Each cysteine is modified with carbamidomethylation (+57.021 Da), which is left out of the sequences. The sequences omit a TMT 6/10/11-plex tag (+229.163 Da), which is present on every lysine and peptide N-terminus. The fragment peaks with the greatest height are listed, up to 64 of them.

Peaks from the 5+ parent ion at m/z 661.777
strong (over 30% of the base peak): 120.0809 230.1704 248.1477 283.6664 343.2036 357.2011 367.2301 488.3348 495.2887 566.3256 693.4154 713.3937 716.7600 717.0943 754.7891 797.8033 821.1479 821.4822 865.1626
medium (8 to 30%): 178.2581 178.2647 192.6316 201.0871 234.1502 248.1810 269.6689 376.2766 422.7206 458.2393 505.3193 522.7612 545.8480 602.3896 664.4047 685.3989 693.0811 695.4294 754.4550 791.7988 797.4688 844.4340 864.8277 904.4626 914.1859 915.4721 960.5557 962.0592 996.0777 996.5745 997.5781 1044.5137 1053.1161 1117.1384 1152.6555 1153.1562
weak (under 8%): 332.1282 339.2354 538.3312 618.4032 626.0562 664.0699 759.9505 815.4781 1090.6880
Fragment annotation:
  376.2766 y1+ +K
  505.3193 y2+ +E
  618.4032 y3+ +I
  488.3348 y4++ +K
  1090.6880 y5+ +D
  545.8480 y5++
  602.3896 y6++ +L
  695.4294 y7++ +W
  759.9505 y8++ +E
  626.0562 y9+++ +K
  664.0699 y10+++ +N
  693.0811 y11+++ +S
  716.7600 y12+++ +A
  754.4550 y13+++ +L
  797.4688 y14+++ +E
  821.1479 y15+++ +A
  864.8277 y16+++ +M
  367.2301 b1+ +H
  495.2887 b2+ +Q
  248.1477 b2++
  566.3256 b3+ +A
  283.6664 b3++
  713.3937 b4+ +F
  357.2011 b4++
  844.4340 b5+ +M
  422.7206 b5++
  915.4721 b6+ +A
  458.2393 b6++
  1044.5137 b7+ +E
  522.7612 b7++
  339.2354 a1+
  538.3312 a3+
  685.3989 a4+
  201.0871 int(AE)
  332.1282 int(MAE)
  120.0809 Imm-F
  230.1704 intact tag
  664.4047 y10+++ M+1
  693.4154 y11+++ M+1
  717.0943 y12+++ M+1
  754.7891 y13+++ M+1
  797.8033 y14+++ M+1
  821.4822 y15+++ M+1
Matches:
#1 HQAFMAELASNKEWLDKIEK: confident
Modified residues: only the fixed ones | Molecular formula: C139[13C]16H246N32[15N]4O40S | Intensity explained: 83% | Bonds covered: 19 of 19 | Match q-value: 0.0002 | Measured neutral mass: 3303.849 Da

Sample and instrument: The sample originates from Cricetulus griseus. Recorded for this sample: tmt channels: CHO-K1-IgG cells, CHL-YN-IgG cells, lung tissue (triplicates); fraction: 12. Digestion: trypsin. Instrument: Orbitrap Fusion Lumos; fragmentation: HCD.